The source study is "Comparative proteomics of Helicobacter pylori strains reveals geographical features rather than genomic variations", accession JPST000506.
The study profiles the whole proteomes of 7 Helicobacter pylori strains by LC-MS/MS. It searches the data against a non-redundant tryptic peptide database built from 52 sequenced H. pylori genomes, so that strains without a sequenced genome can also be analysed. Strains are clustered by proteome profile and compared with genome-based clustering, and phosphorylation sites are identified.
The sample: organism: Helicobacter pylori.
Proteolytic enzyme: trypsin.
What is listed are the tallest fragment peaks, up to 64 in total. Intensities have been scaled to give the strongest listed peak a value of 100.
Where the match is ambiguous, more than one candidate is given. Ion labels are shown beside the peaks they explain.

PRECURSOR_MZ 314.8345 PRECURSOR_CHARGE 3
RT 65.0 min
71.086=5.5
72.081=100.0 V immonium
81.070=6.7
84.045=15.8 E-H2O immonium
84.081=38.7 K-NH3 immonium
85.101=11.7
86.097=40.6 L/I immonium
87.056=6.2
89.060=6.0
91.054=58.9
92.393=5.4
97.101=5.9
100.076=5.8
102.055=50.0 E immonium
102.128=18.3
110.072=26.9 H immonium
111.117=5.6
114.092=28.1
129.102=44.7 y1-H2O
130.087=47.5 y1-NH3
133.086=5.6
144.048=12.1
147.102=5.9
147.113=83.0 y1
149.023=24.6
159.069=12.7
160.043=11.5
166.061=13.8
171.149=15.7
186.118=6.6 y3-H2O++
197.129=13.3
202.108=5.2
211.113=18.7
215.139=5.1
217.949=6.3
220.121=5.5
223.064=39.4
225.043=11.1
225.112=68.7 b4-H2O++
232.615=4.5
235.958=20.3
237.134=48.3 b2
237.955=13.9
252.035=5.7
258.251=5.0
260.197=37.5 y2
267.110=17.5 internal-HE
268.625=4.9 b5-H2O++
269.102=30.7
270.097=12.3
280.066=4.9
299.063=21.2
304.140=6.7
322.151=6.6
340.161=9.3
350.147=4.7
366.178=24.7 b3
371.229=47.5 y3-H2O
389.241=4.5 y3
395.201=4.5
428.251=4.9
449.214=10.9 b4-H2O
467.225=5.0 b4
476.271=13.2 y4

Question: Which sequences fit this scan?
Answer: VHETSEIK, very high, 99%

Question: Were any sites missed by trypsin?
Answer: No, none.

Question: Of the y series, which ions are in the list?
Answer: y1, y2, y3 and y4.

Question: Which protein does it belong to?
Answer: Sec-independent protein translocase protein TatA (tatA, Q9ZMB8, Helicobacter pylori), residues 67 to 74.

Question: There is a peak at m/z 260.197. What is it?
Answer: The ion observed at m/z 260.197 is y2. It represents the last 2 residues (IK), charge 1+.